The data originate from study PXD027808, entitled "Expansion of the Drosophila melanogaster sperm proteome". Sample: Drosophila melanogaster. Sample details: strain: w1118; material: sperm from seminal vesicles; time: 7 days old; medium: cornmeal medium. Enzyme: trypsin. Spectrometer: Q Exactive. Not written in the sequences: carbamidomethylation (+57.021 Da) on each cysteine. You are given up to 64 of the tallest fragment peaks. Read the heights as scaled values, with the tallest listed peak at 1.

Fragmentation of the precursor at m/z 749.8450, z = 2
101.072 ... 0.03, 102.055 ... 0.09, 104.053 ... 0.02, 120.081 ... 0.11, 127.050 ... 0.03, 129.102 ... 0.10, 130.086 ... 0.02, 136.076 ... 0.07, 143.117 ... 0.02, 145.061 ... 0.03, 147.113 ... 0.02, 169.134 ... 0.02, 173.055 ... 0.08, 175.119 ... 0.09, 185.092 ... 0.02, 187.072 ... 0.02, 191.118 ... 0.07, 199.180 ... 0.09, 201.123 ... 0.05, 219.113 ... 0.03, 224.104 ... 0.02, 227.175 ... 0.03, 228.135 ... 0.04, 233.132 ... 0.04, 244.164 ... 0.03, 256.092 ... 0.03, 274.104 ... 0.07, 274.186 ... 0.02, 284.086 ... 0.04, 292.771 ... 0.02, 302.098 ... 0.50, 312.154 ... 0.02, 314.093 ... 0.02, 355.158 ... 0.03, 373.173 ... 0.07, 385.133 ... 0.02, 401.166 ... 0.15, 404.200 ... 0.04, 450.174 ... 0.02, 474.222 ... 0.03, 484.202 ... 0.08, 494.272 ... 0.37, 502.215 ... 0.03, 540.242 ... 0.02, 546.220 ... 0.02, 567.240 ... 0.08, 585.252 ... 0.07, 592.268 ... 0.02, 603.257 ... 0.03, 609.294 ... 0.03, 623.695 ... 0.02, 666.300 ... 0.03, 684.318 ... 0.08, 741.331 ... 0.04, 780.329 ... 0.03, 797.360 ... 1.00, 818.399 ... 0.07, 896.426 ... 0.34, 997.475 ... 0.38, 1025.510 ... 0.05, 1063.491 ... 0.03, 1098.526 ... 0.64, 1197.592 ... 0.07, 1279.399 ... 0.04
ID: N[Deamidated]GEVTTVGMDGYVR (confidence 0.99)
Modifications: deamidation on N1
Formula: C62H99N17O24S
Monoisotopic mass: 1497.6770 Da
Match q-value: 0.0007
From protein: AT05261p (CG31652, Q58CJ1)
Location: 276-289
Taxon: Drosophila melanogaster
Measured neutral mass: 1497.675 Da
Peak assignments:
imm. E 102.055
imm. M 104.053
imm. Y 136.076
a2 145.061
b2 173.055
y1 175.119
GE internal 187.072
VT internal 201.123
a3 274.104
y2 274.186
b3-H2O 284.086
b3 302.098
a4 373.173
b4 401.166
a5 474.222
b5-H2O 484.202
y4 494.272
b5 502.215
b6-H2O 585.252
y5-NH3 592.268
b6 603.257
y5 609.294
b7-H2O 684.318
prec-NH3²⁺ 741.331
y7-NH3 780.329
y7 797.360
y8 896.426
y9 997.475
y10 1098.526
y11 1197.592